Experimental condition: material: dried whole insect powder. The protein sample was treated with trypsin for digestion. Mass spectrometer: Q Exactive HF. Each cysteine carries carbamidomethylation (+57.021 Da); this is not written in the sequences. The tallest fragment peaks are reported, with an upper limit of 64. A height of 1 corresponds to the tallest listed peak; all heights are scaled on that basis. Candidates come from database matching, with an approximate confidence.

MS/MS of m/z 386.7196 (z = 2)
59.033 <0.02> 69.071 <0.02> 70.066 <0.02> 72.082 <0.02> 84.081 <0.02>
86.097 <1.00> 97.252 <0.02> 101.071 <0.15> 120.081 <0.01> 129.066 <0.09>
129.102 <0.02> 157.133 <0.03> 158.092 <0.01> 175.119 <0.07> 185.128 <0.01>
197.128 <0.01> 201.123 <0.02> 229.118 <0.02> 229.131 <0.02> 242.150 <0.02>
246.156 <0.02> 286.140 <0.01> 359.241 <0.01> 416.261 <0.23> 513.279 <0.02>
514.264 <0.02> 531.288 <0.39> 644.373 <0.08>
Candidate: GAIDGLAR
Chance of being right: 0.99
Modifications: none | Chemical formula: C32H57N11O11 | Precursor mass error: +1.0 ppm | Protein: Myosin heavy chain isoform B (Mhc, A0A1B1NJ74) | Precursor neutral mass: 771.425 Da | Stretches of unproven order: G1-A2
Peak labels: 175.119 is y1 | 246.156 is y2 | 359.241 is y3 | 416.261 is y4 | 531.288 is y5 | 644.373 is y6 | 129.066 is b2 | 242.150 is b3 | 158.092 is y1-17 | 229.131 is y2-17 | 513.279 is y5-18 | 514.264 is y5-17 | 101.071 is a2 | 157.133 is internal-AI-28 | 185.128 is internal-AI | 201.123 is internal-ID-28 | 229.118 is internal-ID | 286.140 is internal-IDG | 86.097 is imm(L/I)